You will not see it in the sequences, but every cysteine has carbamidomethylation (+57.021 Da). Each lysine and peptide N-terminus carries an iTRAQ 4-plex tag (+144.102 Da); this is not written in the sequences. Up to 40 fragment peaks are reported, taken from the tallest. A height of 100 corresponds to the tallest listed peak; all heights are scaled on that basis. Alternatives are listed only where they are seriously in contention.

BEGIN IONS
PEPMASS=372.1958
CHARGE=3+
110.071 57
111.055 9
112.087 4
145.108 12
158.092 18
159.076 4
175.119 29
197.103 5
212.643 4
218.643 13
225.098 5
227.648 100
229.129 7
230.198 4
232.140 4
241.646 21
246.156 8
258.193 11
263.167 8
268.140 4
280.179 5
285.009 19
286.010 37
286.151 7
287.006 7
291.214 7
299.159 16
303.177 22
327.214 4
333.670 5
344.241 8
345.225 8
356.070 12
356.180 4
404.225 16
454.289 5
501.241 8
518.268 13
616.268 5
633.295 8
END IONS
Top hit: LSHDNTGAR - almost certain, 99%
Molecular formula: C42[13C]3H75N16[15N]O16
Calculated mass: 1113.5649 Da
Share of listed intensity explained: 55%
Backbone bonds with an ion: 8 of 8
Protein match: Presequence protease, mitochondrial (Pitrm1, Q8K411)
Protein positions: 67-75
Precursor neutral mass: 1113.566 Da
Stretches of unproven order: none
Assigned peaks:
immonium H	110.07
immonium R-NH3	112.09
whole tag	145.11
y1-NH3	158.09
int TG	159.08
y1	175.12
int SH-CO	197.10
int SH	225.10
y2-NH3	229.13
a1	230.20
b3(2+)	241.65
y2	246.16
b1	258.19
y3-NH3	286.15
b4(2+)	299.16
y3	303.18
b2-H2O	327.21
b2	345.23
b5(2+)	356.18
y4	404.23
a3	454.29
y5-NH3	501.24
y5	518.27
y6-NH3	616.27
y6	633.30

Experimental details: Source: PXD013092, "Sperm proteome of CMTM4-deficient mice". Species: Mus musculus. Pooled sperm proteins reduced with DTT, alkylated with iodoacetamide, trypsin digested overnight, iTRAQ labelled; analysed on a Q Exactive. The sample was digested using trypsin. Analysis was carried out on Q Exactive.